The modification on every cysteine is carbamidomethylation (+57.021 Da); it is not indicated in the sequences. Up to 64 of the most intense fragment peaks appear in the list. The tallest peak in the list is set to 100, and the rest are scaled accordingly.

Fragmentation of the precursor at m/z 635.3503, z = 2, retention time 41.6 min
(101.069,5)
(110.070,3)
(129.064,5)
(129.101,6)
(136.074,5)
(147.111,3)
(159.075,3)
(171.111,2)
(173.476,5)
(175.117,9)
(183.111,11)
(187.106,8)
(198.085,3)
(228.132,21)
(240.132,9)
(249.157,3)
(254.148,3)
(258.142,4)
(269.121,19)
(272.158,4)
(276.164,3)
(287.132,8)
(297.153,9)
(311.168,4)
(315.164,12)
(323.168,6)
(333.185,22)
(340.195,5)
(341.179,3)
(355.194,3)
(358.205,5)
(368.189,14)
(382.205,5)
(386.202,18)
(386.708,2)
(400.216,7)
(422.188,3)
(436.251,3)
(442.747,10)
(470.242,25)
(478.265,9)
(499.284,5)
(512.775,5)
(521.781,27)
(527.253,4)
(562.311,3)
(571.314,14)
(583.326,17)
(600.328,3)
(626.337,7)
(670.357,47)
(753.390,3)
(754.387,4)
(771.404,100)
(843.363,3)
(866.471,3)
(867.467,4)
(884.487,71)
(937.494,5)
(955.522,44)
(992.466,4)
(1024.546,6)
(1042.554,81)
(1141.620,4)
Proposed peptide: GAVSALTSLHGTR (99%)
Formula: C53H92N18O18 | Calculated mass: 1268.6837 Da | Error: +1.8 ppm | Intensity explained: 85% | Backbone bonds with an ion: 11 of 12 | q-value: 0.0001 | Precursor neutral mass: 1268.686 Da | Order taken from the database: G1-A2
What each peak is:
  101.07 a2
  110.07 immonium H
  129.06 b2
  159.08 SA internal
  171.11 AV internal
  175.12 y1
  187.11 VS internal
  228.13 b3
  240.13 AVS-H2O internal
  254.15 SAL-H2O internal
  258.14 AVS internal
  272.16 SAL internal
  276.16 y2
  297.15 b4-H2O
  315.16 b4
  333.19 y3
  358.21 a5
  368.19 b5-H2O
  386.20 b5
  442.75 y8^2+
  470.24 y4
  478.27 y9^2+
  499.28 b6
  512.78 y10-H2O^2+
  521.78 y10^2+
  562.31 y11-H2O^2+
  571.31 y11^2+
  583.33 y5
  600.33 b7
  626.34 precursor-H2O^2+
  670.36 y6
  753.39 y7-H2O
  771.40 y7
  866.47 y8-H2O
  867.47 y8-NH3
  884.49 y8
  937.49 b10
  955.52 y9
  1024.55 y10-H2O
  1042.55 y10
  1141.62 y11

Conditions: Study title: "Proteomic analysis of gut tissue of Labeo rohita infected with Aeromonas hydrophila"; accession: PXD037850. The sample was prepared from Labeo rohita. Conditions of this sample: material: intestine tissue; treatment: vehicle (PBS injection); time: 48 hours post infection. Cleaved with trypsin. Spectra were acquired by HCD fragmentation; the instrument was Orbitrap Fusion.